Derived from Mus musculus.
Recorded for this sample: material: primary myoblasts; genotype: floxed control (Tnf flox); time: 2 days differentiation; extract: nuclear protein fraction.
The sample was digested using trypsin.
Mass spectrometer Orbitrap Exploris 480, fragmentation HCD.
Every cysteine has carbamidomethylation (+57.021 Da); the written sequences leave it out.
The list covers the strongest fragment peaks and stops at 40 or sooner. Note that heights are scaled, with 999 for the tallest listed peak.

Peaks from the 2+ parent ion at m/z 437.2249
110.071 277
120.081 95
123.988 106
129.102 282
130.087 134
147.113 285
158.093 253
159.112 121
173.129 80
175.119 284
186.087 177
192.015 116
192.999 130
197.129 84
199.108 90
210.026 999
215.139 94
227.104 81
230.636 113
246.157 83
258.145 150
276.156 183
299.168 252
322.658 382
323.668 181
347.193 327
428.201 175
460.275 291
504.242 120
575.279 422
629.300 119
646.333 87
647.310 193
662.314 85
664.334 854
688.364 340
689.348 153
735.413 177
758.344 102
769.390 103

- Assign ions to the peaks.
  a2 158.093 | y1 175.119 | b2 186.087 | y2 246.157 | b3 299.168 | y4 504.242 | y5 575.279 | y6 688.364

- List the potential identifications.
  NALAEEAR
Estimated confidence: near certain, 98%
Competing matches: n/a

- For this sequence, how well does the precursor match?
  The calculated m/z equals 437.2249; accordingly, the error equals +0.1 ppm.